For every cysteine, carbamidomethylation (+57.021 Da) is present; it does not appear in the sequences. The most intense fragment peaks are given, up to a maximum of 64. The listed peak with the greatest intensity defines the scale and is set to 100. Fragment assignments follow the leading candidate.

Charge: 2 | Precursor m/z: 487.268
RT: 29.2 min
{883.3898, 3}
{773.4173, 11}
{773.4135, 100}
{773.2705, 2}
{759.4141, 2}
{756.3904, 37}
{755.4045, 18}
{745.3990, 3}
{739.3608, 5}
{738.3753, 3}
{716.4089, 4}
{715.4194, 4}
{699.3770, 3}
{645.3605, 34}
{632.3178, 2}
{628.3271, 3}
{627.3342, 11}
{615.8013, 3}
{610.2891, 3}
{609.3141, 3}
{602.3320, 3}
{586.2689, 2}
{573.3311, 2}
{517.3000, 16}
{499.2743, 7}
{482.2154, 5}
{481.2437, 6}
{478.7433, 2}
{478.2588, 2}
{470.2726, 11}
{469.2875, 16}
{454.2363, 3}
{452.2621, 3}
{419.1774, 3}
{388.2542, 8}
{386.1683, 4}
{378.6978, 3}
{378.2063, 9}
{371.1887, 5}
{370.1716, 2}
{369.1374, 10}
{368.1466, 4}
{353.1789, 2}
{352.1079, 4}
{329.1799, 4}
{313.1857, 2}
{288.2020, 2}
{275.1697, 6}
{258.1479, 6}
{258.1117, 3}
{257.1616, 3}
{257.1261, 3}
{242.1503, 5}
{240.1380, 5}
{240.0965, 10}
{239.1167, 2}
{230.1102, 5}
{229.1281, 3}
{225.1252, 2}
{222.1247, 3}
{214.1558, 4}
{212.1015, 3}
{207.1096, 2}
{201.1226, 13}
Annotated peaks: 275.1697 -> y2, 388.2542 -> y3, 517.3000 -> y4, 645.3605 -> y5, 773.4135 -> y6, 201.1226 -> b2, 329.1799 -> b3, 699.3770 -> b6, 257.1616 -> y2-H2O, 258.1479 -> y2-NH3, 627.3342 -> y5-H2O, 628.3271 -> y5-NH3, 755.4045 -> y6-H2O, 756.3904 -> y6-NH3, 378.2063 -> y6-H2O++, 378.6978 -> y6-NH3++, 478.2588 -> p-H2O++, 214.1558 -> internal IQ-CO, 229.1281 -> internal QQ-CO, 242.1503 -> internal IQ, 257.1261 -> internal QQ, 353.1789 -> internal QEL-H2O, 371.1887 -> internal QEL, 386.1683 -> internal QQE
Ranking: {"SIQQELQK": 0.99}
PTMs: none
Cleavages seen: 5 of 7
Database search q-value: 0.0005
Neutral mass: 972.521 Da

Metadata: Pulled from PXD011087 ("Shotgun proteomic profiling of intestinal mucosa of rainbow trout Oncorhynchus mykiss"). The sample originates from Oncorhynchus mykiss. Recorded for this sample: material: posterior intestinal mucosa; treatment: Yersinia ruckeri biotype 2 (A7959-11) bath exposure; time: 3 days post exposure; extract: FASP tryptic digest. Proteins were subjected to digestion with trypsin. Acquisition instrument: TripleTOF 5600.